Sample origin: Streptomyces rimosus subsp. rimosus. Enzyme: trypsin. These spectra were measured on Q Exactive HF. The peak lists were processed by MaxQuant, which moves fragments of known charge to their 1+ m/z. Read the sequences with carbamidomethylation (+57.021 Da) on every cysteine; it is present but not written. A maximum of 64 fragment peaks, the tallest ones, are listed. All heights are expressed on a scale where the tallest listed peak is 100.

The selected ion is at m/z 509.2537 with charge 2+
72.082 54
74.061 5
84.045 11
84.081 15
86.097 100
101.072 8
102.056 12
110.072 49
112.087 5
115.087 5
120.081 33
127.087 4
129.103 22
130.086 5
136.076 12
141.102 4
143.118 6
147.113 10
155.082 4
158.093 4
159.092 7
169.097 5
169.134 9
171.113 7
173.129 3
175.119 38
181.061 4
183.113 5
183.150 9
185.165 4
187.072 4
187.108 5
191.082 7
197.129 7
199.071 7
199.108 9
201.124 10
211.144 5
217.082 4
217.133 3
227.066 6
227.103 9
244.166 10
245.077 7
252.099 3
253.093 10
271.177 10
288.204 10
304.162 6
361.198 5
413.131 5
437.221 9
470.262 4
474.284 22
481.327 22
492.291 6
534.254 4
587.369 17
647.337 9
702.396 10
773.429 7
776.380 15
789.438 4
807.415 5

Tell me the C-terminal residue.
Arginine, i.e. R.

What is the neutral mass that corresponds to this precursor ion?
1016.493 Da = 2 × (m/z − 1.00728).

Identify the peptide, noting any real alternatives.
EDADLWIR - 99%

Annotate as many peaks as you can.
84.05 -> imm E-H2O | 86.10 -> imm L/I | 102.06 -> a1+ | 112.09 -> imm R-NH3 | 158.09 -> y1-NH3+ | 159.09 -> imm W | 175.12 -> y1+ | 217.08 -> a2+ | 227.07 -> b2-H2O+ | 245.08 -> b2+ | 271.18 -> y2-NH3+ | 288.20 -> y2+ | 413.13 -> b4-H2O+ | 474.28 -> y3+ | 587.37 -> y4+ | 702.40 -> y5+ | 773.43 -> y6+

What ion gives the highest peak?
The signal at m/z 86.097 is annotated imm L/I: the immonium ion of leucine or isoleucine.

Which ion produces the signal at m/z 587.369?
m/z 587.369 is assigned as y4+, that is, the last 4 residues (LWIR), charge 1+.